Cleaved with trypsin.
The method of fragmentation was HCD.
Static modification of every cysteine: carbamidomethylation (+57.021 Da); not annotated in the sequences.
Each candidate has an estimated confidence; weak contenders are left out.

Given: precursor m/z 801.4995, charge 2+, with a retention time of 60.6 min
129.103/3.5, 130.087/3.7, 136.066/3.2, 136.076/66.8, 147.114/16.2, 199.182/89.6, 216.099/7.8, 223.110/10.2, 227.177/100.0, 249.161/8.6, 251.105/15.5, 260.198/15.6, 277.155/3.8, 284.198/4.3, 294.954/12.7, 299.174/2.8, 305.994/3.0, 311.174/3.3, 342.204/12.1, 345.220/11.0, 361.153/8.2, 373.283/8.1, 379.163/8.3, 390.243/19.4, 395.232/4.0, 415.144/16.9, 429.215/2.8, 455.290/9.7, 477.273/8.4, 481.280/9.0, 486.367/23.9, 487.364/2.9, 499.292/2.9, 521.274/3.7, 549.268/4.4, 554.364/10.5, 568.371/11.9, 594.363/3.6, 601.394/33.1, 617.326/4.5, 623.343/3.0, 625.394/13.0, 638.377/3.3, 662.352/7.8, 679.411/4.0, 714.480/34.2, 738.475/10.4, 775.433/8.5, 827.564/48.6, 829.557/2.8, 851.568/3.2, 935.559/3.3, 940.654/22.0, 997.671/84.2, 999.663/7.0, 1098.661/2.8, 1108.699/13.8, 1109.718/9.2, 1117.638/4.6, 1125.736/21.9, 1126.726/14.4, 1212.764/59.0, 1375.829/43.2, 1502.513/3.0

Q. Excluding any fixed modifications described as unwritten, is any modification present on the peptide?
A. No, nothing to report.

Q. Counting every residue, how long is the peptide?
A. It contains 14 residues.

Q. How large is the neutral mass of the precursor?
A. In daltons, 1600.984, from (m/z − 1.00728) × 2.

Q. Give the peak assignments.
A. {"y1": 147.114, "y2": 260.198, "y3": 373.283, "y4": 486.367, "y5": 601.394, "y6": 714.480, "y7": 827.564, "y8": 940.654, "y9": 997.671, "y10": 1125.736, "y11": 1212.764, "y12": 1375.829, "b2": 227.177, "b3": 390.243, "b4": 477.273, "b6": 662.352, "b7": 775.433, "y1-H2O": 129.103, "y1-NH3": 130.087, "y10-NH3": 1108.699, "y10-H2O++": 554.364, "y12-H2O++": 679.411, "a2": 199.182, "int(SQ)": 216.099, "int(YS-CO)": 223.110, "int(LY-CO)": 249.161, "int(YS)": 251.105, "int(LY)": 277.155, "int(GLL)": 284.198, "int(QGL)": 299.174, "int(LID)": 342.204, "int(YSQ-H2O)": 361.153, "int(YSQ)": 379.163, "int(LLID)": 455.290, "imm. Y": 136.076}

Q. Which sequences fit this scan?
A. LLYSQGLLIDLLIK
Confidence in the match: 99%
Lower-ranked matches: n/a

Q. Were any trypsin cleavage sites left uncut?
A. Missed cleavages: none.

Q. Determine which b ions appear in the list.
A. b2, b3, b4, b6 and b7.

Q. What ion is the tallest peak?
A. The signal at m/z 227.177 is annotated b2: the first 2 residues (LL), charge 1+.